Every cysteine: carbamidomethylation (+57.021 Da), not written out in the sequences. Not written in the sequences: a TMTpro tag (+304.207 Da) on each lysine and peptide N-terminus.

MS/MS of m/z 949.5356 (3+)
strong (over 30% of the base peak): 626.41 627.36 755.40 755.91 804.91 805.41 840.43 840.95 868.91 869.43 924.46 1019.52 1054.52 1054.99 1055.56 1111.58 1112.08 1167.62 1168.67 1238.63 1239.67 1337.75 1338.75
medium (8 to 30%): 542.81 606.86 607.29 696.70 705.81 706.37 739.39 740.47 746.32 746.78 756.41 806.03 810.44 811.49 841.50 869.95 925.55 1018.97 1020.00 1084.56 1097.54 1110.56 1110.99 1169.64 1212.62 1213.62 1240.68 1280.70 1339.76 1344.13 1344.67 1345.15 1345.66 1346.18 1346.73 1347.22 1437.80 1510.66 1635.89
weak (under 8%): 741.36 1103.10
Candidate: NRPVPSEQPTVVAGWNALPQILR (confidence 0.99)
Molecular formula: C122[13C]7H209N35[15N]2O35
Theoretical neutral mass: 2845.5887 Da
Error: -1.3 ppm
Share of listed intensity explained: 57%
Bond coverage: 12 of 22
Protein match: Kinase protein (KY5_6289, A0A291QIF5)
Taxon: Streptomyces formicae
Residues the ladder does not order: N1-E7, P9-T10, P19-I21, L22-R23
Labelled peaks: 542.81 b7++, 606.86 b8++, 626.41 y5, 627.36 y5 iso1, 705.81 b10++, 739.39 y6, 740.47 y6 iso1, 755.40 b11++, 805.41 b12++, 810.44 y7, 811.49 y7 iso1, 840.95 b13++, 869.43 b14++, 924.46 y8, 925.55 y8 iso1, 1019.52 b16++, 1054.99 b17++, 1084.56 b7, 1110.56 y9, 1111.58 b18++, 1167.62 y10, 1168.67 y10 iso1, 1212.62 b8, 1213.62 b8 iso1, 1238.63 y11, 1280.70 b21++, 1337.75 y12, 1338.75 y12 iso1

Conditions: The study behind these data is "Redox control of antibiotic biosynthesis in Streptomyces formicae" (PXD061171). Sample source (organism): Streptomyces formicae. Sample details: material: whole-cell biomass; medium: SFM agar; time: 5 days growth. Cleavage enzyme: trypsin. The measurements used Orbitrap Eclipse as the mass spectrometer and CID for fragmentation. MS2 resolution: low (0.5 m/z tolerance).